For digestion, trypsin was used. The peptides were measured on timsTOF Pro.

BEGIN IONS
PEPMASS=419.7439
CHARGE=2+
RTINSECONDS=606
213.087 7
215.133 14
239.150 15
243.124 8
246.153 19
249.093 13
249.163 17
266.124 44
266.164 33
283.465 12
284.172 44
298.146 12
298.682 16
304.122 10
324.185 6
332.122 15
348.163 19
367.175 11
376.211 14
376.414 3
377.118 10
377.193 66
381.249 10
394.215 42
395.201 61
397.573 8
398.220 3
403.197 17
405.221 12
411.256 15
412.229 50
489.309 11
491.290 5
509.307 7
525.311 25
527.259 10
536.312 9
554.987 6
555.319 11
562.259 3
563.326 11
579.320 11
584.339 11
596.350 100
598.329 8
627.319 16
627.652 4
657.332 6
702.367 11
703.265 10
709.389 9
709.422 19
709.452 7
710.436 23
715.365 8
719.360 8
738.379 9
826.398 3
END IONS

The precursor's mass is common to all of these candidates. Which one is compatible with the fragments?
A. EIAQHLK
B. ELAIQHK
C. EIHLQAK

B, ELAIQHK.

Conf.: almost certain, 99%
What each peak is: y2 284.172, y5++ 298.682, y3-NH3 395.201, y3 412.229, y4 525.311, b5 555.319, y5-NH3 579.320, y5 596.350, y6 709.422